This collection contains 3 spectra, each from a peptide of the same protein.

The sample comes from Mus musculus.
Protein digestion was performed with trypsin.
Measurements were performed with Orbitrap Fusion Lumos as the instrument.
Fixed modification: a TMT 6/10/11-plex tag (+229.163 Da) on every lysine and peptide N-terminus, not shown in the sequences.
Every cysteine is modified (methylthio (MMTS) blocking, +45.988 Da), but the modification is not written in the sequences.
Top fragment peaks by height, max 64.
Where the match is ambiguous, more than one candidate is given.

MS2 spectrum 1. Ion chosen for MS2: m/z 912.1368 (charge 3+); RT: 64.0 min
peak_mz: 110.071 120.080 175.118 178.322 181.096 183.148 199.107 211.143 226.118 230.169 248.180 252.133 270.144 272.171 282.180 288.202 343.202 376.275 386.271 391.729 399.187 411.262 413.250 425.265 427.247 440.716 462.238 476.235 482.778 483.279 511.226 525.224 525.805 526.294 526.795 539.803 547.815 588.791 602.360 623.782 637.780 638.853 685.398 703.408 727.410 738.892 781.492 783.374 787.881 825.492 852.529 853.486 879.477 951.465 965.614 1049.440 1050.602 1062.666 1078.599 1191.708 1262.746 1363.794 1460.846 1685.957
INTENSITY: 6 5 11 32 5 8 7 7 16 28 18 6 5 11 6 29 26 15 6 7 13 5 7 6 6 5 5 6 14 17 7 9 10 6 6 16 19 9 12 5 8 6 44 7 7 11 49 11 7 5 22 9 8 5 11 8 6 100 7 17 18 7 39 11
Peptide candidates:
- RFS[Phospho]T[Phospho]PAPQPTAEPLAPTVLVPR	0.99
Explained peaks:
m/z 120.080: F immonium
m/z 175.118: y1
m/z 181.096: internal PT-H2O
m/z 183.148: internal PL-CO
m/z 199.107: internal PT
m/z 211.143: internal PL
m/z 226.118: internal PQ
m/z 230.169: cleaved tag
m/z 252.133: internal PTA-H2O
m/z 270.144: internal PTA
m/z 272.171: y2
m/z 282.180: internal PLA
m/z 386.271: b1
m/z 399.187: internal PTAE
m/z 411.262: internal PTVL
m/z 440.716: b5-H3PO4(2+)
m/z 476.235: b6-H3PO4(2+)
m/z 525.224: b6(2+)
m/z 588.791: b8-H3PO4(2+)
m/z 602.360: b3-H3PO4
m/z 637.780: b8(2+)
m/z 781.492: y7
m/z 783.374: b4-H3PO4
m/z 787.881: b12-H3PO4(2+)
m/z 852.529: y8
m/z 879.477: parent-H3PO4(3+)
m/z 951.465: b6-H3PO4
m/z 965.614: y9
m/z 1049.440: b6
m/z 1062.666: y10
m/z 1191.708: y11
m/z 1262.746: y12
m/z 1363.794: y13
m/z 1460.846: y14
m/z 1685.957: y16

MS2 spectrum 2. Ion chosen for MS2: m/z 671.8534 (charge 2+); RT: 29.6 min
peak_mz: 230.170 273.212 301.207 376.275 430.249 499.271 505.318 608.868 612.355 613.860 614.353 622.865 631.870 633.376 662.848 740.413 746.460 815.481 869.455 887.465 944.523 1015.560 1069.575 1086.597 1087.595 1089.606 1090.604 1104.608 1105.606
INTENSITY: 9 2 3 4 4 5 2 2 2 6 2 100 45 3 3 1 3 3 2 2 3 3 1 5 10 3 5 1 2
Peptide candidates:
- AES[Phospho]LQEK	0.99
Explained peaks:
m/z 230.170: cleaved tag
m/z 273.212: a1
m/z 301.207: b1
m/z 376.275: y1
m/z 430.249: b2
m/z 499.271: b3-H3PO4
m/z 505.318: y2
m/z 612.355: b4-H3PO4
m/z 622.865: parent-H3PO4(2+)
m/z 633.376: y3
m/z 662.848: parent-H2O(2+)
m/z 740.413: b5-H3PO4
m/z 746.460: y4
m/z 815.481: y5-H3PO4
m/z 869.455: b6-H3PO4
m/z 944.523: y6-H3PO4

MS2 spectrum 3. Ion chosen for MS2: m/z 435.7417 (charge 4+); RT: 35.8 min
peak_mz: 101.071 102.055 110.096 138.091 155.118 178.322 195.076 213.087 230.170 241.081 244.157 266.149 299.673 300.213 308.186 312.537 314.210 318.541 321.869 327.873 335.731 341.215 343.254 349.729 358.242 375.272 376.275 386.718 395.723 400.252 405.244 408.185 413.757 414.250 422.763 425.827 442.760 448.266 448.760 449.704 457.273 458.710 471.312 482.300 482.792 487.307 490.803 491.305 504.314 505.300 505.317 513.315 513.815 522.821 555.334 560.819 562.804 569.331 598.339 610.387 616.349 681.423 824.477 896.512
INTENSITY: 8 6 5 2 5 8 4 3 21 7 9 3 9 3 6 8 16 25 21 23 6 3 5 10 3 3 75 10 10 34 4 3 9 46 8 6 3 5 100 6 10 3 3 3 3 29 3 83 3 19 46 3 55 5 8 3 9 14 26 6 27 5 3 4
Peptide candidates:
- LQRAES[Phospho]LQEK	0.99
Explained peaks:
m/z 101.071: Q immonium
m/z 102.055: E immonium
m/z 230.170: cleaved tag
m/z 244.157: y2-H2O(2+)
m/z 308.186: y3-H2O(2+)
m/z 314.210: b3(2+)
m/z 341.215: b4-NH3(2+)
m/z 343.254: b1
m/z 349.729: b4(2+)
m/z 376.275: y1
m/z 405.244: b5-H2O(2+)
m/z 414.250: b5(2+)
m/z 448.760: b6-H3PO4(2+)
m/z 471.312: b2
m/z 487.307: y2-H2O
m/z 505.300: b7-H3PO4(2+)
m/z 505.317: y2
m/z 569.331: b8-H3PO4(2+)
m/z 610.387: b3-NH3
m/z 616.349: y3-NH3
m/z 681.423: b4-NH3
m/z 896.512: b6-H3PO4

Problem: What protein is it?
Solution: Synaptopodin 2-like protein (Synpo2l, Q8BWB1).

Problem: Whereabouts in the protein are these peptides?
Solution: LQRAESLQEK (256-265), AESLQEK (259-265), RFSTPAPQPTAEPLAPTVLVPR (888-909).

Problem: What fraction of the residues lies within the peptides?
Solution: Out of 975 residues, 32; that is 3%.